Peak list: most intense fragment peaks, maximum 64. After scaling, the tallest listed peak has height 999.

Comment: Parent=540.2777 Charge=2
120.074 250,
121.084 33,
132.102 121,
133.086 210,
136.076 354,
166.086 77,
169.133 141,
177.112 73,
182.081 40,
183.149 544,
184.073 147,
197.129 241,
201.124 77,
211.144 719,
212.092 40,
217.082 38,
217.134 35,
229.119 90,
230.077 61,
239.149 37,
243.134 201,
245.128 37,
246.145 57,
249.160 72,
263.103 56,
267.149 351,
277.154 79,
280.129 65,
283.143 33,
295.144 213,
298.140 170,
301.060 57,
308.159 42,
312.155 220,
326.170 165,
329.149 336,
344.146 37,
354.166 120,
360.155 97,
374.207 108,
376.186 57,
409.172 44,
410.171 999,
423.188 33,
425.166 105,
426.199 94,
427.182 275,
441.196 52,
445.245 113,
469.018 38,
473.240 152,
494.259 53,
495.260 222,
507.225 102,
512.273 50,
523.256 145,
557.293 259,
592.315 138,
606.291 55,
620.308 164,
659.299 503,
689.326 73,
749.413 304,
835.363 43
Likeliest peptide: FFDIPVDNL
Conf.: confident
Mods: none | Monoisotopic mass: 1078.5335 Da | Mass error: +6.8 ppm | Intensity explained: 35% | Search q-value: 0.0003 | Observed mass: 1078.541 Da | Order taken from the database: V6-D7
Annotated peaks:
- y1, 132.10
- y2-NH3, 229.12
- y2, 246.15
- a2, 267.15
- b2, 295.14
- internal-PVD, 312.16
- internal-DIP, 326.17
- y3-NH3, 344.15
- internal-FDI, 376.19
- b3, 410.17
- internal-PVDN, 426.20
- internal-FDIP, 473.24
- a4, 495.26
- b4, 523.26
- y5, 557.29
- a5, 592.32
- b5, 620.31

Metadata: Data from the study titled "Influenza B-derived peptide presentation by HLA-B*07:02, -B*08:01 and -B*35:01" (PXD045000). Sampled organism(s): Homo sapiens. Conditions of this sample: strain: C1R.B*35:01; material: B-lymphoblastoid cells; genotype: transfected with HLA-B*35:01; treatment: uninfected; extract: HLA class I peptides immunopurified with W6/32 antibody; fraction: pool 1. Enzyme field: none; sample not digested. Measured on Q Exactive.